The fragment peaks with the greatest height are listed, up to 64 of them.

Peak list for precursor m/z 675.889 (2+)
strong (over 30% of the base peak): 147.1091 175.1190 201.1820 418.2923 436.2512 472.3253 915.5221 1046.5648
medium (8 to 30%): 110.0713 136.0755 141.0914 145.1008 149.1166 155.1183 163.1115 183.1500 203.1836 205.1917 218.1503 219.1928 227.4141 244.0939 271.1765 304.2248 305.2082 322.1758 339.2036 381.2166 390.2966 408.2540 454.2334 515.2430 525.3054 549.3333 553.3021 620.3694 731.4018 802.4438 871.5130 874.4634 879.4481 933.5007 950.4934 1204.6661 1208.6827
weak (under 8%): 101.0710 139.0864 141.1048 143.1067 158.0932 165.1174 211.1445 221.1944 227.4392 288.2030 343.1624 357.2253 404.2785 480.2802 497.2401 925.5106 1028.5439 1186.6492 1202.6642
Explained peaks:
| m/z | ion |
|---|---|
| 175.1190 | y1 |
| 288.2030 | y2 |
| 472.3253 | y4 |
| 731.4018 | y7 |
| 802.4438 | y8 |
| 915.5221 | y9 |
| 436.2512 | b1 |
| 549.3333 | b2 |
| 620.3694 | b3 |
| 879.4481 | b6 |
| 950.4934 | b7 |
| 158.0932 | y1-NH3 |
| 271.1765 | y2-NH3 |
| 408.2540 | a1 |
Hits:
* [iTRAQ8plex]-MLAGSDAIIR (prob. 99%)
Calculated mass: 1349.7644 Da
Intensity explained: 30%
Bonds covered: 7 of 9
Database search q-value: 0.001
Measured neutral mass: 1349.763 Da
Order not fixed by the main ion series: G4-D6

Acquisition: The sample material stems from Capra hircus. The enzyme used for digestion was trypsin. The mass spectrometer used for acquisition was Q Exactive HF.